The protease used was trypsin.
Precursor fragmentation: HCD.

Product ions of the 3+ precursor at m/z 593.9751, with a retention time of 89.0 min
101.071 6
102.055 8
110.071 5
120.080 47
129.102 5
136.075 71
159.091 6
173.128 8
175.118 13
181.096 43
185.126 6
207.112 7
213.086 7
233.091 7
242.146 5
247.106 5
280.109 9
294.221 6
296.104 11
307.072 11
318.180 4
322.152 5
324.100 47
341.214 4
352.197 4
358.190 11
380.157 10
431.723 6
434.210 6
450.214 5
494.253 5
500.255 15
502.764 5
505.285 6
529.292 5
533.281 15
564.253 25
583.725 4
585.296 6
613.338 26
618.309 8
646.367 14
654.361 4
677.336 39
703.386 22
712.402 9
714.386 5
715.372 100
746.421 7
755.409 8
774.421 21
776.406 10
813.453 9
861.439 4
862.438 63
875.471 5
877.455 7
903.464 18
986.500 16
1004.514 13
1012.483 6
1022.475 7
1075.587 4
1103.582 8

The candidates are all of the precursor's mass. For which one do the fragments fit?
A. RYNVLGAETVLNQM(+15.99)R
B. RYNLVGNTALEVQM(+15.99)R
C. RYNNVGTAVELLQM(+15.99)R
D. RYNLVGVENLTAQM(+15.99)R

Answer: A
Matches (b and y ions) = 17 for A, 9 for B, 4 for C and 7 for D.

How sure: secure
What each peak is:
101.071 Q immonium
102.055 E immonium
136.075 Y immonium
175.118 y1
322.152 y2
341.214 int VLGA
352.197 b6(2+)
434.210 b3
450.214 y3
500.255 y4-64
502.764 b9(2+)
505.285 a4
533.281 b4
564.253 y4
613.338 y5-64
646.367 b5
677.336 y5
703.386 b6
774.421 b7
776.406 y6
813.453 y7-64
875.471 a8
877.455 y7
903.464 b8
986.500 b9-18
1004.514 b9
1075.587 a10
1103.582 b10